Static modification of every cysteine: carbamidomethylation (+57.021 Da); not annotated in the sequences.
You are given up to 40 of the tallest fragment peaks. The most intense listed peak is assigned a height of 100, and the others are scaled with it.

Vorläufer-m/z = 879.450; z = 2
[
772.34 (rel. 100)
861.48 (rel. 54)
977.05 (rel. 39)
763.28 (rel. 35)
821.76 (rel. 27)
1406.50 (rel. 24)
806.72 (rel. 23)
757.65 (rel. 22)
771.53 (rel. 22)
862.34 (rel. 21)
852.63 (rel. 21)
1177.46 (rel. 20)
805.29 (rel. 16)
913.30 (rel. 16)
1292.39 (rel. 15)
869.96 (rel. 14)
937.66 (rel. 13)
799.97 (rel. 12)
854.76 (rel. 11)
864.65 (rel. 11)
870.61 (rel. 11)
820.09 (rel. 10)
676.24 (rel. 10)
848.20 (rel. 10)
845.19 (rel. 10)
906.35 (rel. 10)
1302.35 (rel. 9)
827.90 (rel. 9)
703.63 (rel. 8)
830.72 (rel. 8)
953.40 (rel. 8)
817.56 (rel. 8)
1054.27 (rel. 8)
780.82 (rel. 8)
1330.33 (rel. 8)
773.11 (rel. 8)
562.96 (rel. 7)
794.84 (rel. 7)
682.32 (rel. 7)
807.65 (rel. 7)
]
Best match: LTHNDTVATTYLGMSK(+6)
P(correct): 99%
Modified residues: a heavy SILAC label on K16
Bonds covered: 10 of 15
Source protein: Dysferlin (Dysf, Q9ESD7)
Location: 471-486
Organism: Mus musculus
Observed mass: 1756.885 Da
Peak annotations:
562.96  b5-H2O
682.32  b6
703.63  y13++
763.28  b7-H2O
772.34  y14++
805.29  y7
870.61  parent-H2O++
906.35  y8
953.40  b9
977.05  y9
1054.27  b10
1177.46  y11
1292.39  y12
1330.33  b12
1406.50  y13

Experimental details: Taxonomy: Mus musculus. Recorded for this sample: strain: TtT/GF; material: cultured cells; silac mix: vehicle (light) and SB431542 TGFβ receptor I inhibitor (heavy); fraction: fraction 15. Protein digestion was performed with trypsin. Spectra from LTQ Orbitrap. Fragment masses are of low resolution, good to about 0.5 m/z.